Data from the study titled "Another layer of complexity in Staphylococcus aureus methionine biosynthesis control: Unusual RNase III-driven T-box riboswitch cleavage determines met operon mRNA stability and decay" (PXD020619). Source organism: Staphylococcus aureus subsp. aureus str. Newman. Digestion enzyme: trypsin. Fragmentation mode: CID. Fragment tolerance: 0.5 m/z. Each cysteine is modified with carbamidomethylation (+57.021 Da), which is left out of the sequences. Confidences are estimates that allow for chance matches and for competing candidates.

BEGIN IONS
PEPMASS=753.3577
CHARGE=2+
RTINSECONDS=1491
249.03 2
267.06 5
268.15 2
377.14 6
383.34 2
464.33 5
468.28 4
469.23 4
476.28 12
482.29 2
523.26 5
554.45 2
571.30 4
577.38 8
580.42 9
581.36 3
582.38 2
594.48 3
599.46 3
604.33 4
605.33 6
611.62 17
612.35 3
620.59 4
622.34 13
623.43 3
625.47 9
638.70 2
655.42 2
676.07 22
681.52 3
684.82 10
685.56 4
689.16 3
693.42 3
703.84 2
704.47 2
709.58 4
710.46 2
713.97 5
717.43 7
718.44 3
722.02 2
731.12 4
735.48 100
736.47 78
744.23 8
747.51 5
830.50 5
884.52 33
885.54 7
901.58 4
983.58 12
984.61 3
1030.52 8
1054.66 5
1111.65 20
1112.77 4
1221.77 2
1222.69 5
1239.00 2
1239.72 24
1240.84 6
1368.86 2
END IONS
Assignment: HEQGAVHAAEGYAR(+10)
Probability correct: 99%
PTMs: a heavy SILAC label on R14
Elemental formula: C57[13C]6H94N18[15N]4O21
Share of listed intensity explained: 42%
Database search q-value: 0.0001
Protein match: Acetolactate synthase (ilvB, A0A0H3K9N7)
Protein positions: 80-93
Taxon: Staphylococcus aureus
Order taken from the database: G11-R14
Ion assignments: 476.28 = y4, 747.51 = y7, 884.52 = y8, 983.58 = y9, 1054.66 = y10, 1111.65 = y11, 1239.72 = y12, 684.82 = y13++, 267.06 = b2, 523.26 = b5, 622.34 = b6, 830.50 = b8, 901.58 = b9, 1030.52 = b10, 611.62 = y12-H2O++, 676.07 = y13-H2O++, 377.14 = b3-H2O, 604.33 = b6-H2O, 623.43 = b6 M+1, 885.54 = y8 M+1, 984.61 = y9 M+1, 1112.77 = y11 M+1, 1240.84 = y12 M+1